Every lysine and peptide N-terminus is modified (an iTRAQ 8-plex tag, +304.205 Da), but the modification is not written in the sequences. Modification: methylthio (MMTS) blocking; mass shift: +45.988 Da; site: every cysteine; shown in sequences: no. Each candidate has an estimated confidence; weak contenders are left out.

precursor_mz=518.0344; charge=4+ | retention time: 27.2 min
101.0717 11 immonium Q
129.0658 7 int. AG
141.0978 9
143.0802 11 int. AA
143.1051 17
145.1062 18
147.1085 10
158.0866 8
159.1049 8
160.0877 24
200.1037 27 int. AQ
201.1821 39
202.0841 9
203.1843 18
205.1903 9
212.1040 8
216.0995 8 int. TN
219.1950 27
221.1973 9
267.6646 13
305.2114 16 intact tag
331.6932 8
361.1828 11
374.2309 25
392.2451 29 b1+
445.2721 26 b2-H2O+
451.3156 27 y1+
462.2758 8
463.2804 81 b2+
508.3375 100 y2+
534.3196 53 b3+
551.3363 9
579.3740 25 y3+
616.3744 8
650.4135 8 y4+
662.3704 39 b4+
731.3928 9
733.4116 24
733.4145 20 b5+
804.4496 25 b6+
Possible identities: {"SAAQAAAQTNSNAAGK": 0.99}
Formula: C71[13C]14H145N27[15N]2O30
Theoretical neutral mass: 2068.1123 Da
Error: -1.8 ppm
Share of listed intensity explained: 61%
Bond coverage: 10 of 15
Protein match: SERPINE1 mRNA-binding protein 1 (SERBP1, Q8NC51)
Measured neutral mass: 2068.108 Da

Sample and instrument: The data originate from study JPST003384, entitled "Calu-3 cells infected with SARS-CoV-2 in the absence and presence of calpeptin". The sample was prepared from Homo sapiens. Sample conditions: strain: Calu-3; material: cells. Proteins were digested with trypsin. The measurements were made on TripleTOF 5600.